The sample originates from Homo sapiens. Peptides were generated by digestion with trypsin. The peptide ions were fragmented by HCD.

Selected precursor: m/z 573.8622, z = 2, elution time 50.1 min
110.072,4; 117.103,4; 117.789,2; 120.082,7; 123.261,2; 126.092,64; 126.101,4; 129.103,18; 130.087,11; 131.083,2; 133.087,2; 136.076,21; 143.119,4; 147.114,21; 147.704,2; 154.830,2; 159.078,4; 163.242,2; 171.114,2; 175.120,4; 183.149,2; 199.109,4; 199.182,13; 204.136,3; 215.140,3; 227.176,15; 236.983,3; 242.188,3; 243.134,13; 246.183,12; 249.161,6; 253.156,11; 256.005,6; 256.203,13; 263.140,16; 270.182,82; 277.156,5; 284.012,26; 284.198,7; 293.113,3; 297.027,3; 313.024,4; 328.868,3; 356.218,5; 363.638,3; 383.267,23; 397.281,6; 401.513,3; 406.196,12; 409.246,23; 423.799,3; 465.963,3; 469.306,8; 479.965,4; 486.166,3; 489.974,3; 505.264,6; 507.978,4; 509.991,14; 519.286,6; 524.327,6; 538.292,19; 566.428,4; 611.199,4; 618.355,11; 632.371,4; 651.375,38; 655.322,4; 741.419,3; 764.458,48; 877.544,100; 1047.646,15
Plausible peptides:
* VK(+42.01)LILEYVK, 85%
* (+42.01)-VKLILEYVK, 10%
Positional isomers that this scan does not fully resolve.
Modifications: acetylation on K2 | Calculated monoisotopic mass: 1145.7060 Da | Intensity explained: 78% | Neutral mass: 1145.710 Da | Residues whose order the peaks leave open: none
Annotation (best match): 147.114 y1, 246.183 y2, 409.246 y3, 538.292 y4, 651.375 y5, 764.458 y6, 877.544 y7, 1047.646 y8, 524.327 y8++, 270.182 b2, 383.267 b3, 129.103 y1-H2O, 130.087 y1-NH3, 253.156 b2-NH3, 242.188 a2, 199.182 internal LI-CO, 215.140 internal LE-CO, 227.176 internal LI, 243.134 internal LE, 256.203 internal K(+42.01)L-CO, 263.140 internal YV, 284.198 internal K(+42.01)L, 293.113 internal EY, 356.218 internal ILE, 397.281 internal K(+42.01)LI, 406.196 internal LEY, 469.306 internal LILE, 519.286 internal ILEY, 126.092 K(ac)-NH3 immonium, 136.076 Y immonium, 143.119 K(ac) immonium